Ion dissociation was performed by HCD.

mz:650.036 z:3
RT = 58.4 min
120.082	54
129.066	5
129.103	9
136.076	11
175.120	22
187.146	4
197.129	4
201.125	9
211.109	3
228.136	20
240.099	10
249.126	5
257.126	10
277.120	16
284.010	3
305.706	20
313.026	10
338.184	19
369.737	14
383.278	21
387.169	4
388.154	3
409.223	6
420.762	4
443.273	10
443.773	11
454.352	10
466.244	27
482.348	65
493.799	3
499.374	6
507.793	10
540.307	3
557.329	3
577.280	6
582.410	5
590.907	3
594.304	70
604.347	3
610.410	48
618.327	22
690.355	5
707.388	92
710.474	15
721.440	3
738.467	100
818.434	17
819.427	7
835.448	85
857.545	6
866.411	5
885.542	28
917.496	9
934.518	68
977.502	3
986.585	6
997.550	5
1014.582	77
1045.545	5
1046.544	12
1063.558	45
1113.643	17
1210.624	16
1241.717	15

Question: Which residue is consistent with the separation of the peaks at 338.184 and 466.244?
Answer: The peaks are 128.060 apart, matching glutamine (Q) with residue mass 128.059.

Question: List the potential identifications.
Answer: RILVQQFEVQLQQYR
Conf.: 0.99

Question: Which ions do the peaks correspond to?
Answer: 120.082 = Imm-F, 136.076 = Imm-Y, 175.120 = y1, 228.136 = int VQ, 249.126 = int FE-CO, 257.126 = int QQ, 277.120 = int FE, 305.706 = b5 2+, 338.184 = y2, 369.737 = b6 2+, 383.278 = b3, 443.273 = b7 2+, 443.773 = b7 2+ isotope, 454.352 = a4, 466.244 = y3, 482.348 = b4, 507.793 = b8 2+, 557.329 = b9 2+, 577.280 = y4-NH3, 582.410 = a5, 594.304 = y4, 610.410 = b5, 690.355 = y5-NH3, 707.388 = y5, 710.474 = a6, 721.440 = b6-NH3, 738.467 = b6, 835.448 = y6, 857.545 = a7, 885.542 = b7, 917.496 = y7-NH3, 934.518 = y7, 986.585 = a8, 997.550 = b8-NH3, 1014.582 = b8, 1045.545 = y8-H2O, 1046.544 = y8-NH3, 1063.558 = y8, 1113.643 = b9, 1210.624 = y9, 1241.717 = b10

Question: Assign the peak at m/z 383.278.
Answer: The peak at m/z 383.278 is b3: the first 3 residues (RIL), charge 1+.

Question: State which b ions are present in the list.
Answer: b3, b4, b5, b6, b7, b8, b9 and b10.